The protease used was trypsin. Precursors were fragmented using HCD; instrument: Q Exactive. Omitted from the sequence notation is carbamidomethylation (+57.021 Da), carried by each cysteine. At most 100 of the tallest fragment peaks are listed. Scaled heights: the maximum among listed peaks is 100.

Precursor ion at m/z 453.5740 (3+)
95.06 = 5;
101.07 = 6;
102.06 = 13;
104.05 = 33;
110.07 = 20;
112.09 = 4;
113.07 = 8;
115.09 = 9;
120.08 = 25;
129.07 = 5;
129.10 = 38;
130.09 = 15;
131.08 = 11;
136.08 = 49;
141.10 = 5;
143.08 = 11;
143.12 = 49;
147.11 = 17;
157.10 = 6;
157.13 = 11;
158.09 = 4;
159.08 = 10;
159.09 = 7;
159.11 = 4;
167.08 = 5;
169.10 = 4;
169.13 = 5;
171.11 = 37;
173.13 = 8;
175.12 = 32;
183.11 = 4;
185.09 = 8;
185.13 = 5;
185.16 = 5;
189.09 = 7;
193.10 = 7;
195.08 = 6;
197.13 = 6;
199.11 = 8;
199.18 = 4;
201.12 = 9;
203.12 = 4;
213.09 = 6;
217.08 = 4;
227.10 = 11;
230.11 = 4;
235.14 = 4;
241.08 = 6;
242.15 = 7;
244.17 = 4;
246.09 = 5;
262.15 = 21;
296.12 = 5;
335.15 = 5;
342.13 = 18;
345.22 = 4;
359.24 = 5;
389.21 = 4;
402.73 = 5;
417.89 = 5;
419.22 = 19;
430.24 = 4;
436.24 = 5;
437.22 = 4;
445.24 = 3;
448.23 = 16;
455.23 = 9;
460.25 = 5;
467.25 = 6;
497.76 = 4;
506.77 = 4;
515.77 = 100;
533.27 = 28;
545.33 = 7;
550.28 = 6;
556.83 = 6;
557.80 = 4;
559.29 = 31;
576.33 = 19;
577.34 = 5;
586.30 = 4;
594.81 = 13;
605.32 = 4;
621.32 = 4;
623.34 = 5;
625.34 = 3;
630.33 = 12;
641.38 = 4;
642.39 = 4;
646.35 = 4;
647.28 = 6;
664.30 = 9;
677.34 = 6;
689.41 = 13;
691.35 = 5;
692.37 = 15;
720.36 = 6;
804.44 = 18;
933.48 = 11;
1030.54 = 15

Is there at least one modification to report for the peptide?
None to report.

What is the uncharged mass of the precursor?
Neutral mass = 3 × (m/z − 1.00728) = 1357.700 Da.

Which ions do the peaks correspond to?
imm(E) at 102.06, imm(R-NH3) at 112.09, a2+ at 143.12, y1-NH3+ at 158.09, b2+ at 171.11, y1+ at 175.12, internal-AAS at 230.11, b3+ at 242.15, y2+ at 335.15, internal-PED at 342.13, y6++ at 402.73, y3+ at 448.23, y7++ at 467.25, y8-H2O++ at 506.77, y8++ at 515.77, y9-H2O++ at 550.28, y9++ at 559.29, y4+ at 576.33, y10++ at 594.81, y11-H2O++ at 621.32, y11++ at 630.33, y5+ at 689.41, y6+ at 804.44, y7+ at 933.48, y8+ at 1030.54

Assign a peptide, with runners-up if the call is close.
VAASPEDIKLCR
How sure: firm

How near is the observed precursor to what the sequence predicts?
From the calculated m/z, 453.5747, an error of -1.6 ppm follows.